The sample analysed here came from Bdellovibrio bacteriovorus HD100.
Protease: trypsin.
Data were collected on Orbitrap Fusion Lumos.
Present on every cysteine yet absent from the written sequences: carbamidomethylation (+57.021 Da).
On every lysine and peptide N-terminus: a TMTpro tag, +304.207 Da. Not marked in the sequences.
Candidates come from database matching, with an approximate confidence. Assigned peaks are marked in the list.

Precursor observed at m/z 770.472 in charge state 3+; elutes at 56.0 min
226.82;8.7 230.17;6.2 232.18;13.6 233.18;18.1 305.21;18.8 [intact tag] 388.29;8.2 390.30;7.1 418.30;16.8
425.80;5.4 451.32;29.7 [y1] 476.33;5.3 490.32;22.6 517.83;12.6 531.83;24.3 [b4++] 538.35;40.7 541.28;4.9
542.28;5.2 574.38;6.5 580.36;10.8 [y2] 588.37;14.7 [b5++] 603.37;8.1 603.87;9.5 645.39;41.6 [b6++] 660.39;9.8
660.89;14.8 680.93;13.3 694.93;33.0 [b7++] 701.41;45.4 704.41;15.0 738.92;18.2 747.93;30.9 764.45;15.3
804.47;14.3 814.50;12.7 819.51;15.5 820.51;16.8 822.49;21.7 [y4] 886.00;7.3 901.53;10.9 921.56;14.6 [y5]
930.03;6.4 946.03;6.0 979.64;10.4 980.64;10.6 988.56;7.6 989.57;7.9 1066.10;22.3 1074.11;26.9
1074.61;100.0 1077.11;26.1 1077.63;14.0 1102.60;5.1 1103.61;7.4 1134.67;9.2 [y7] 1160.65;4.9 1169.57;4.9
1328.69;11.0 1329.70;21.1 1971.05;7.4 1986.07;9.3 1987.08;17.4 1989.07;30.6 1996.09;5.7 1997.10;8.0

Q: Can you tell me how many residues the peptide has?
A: Residues: 12.

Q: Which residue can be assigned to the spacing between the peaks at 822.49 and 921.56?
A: A gap of 99.07 fits valine (V), residue mass 99.07.

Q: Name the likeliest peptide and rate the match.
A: KTSHINVVLEEK
Confidence: firm
Probable co-eluting peptide: LKEPENSSIYSK, 3+, precursor 769.78. Ions: y2 538.35, y3 701.41, y4 814.50, y5 901.53, b3 979.64, y6 988.56, y7 1102.60, y9 1328.69